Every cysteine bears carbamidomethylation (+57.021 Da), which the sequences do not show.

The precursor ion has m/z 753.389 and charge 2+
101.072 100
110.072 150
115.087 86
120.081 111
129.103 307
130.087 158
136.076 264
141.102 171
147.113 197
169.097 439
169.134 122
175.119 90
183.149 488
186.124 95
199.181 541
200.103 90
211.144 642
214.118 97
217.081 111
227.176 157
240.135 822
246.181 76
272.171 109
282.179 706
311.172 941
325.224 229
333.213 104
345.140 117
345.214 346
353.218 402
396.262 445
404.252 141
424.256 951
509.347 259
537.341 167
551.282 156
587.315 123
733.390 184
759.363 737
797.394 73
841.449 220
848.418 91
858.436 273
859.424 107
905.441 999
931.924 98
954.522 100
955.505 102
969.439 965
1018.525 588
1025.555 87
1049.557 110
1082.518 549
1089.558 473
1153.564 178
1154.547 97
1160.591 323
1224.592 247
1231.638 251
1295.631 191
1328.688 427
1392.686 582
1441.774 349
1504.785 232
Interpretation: LPAAALGDM[Oxidation]VM[Oxidation]ASVK (prob. 0.99)
Share of listed intensity explained: 71% | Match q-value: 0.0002 | Species: Trypanosoma brucei | Observed mass: 1504.763 Da | Residues whose order the peaks leave open: G7-D8, M9-V10
Identified fragments: 129.10 y(1)-H2O+; 130.09 y(1)-NH3+; 147.11 y(1)+; 183.15 a(2)+; 211.14 b(2)+; 214.12 internal AAA; 240.14 internal PAA; 246.18 y(2)+; 282.18 b(3)+; 311.17 internal PAAA; 325.22 a(4)+; 333.21 y(3)+; 353.22 b(4)+; 396.26 a(5)+; 404.25 y(4)+; 424.26 b(5)+; 509.35 a(6)+; 537.34 b(6)+; 551.28 y(5)+; 733.39 y(7)-CH4SO+; 797.39 y(7)+; 848.42 y(8)-CH4SO+; 905.44 y(9)-CH4SO+; 955.51 b(10)+; 969.44 y(9)+; 1018.53 y(10)-CH4SO+; 1082.52 y(10)+; 1089.56 y(11)-CH4SO+; 1153.56 y(11)+; 1160.59 y(12)-CH4SO+; 1224.59 y(12)+; 1231.64 y(13)-CH4SO+; 1295.63 y(13)+; 1328.69 y(14)-CH4SO+; 1392.69 y(14)+

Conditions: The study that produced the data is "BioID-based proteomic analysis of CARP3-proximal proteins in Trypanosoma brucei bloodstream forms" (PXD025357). The specimen is from Trypanosoma brucei. Conditions of this sample: material: cells; time: bloodstream form. Proteolytic enzyme: trypsin. Measured on Q Exactive. Note that fragments of known charge are reported as if singly charged.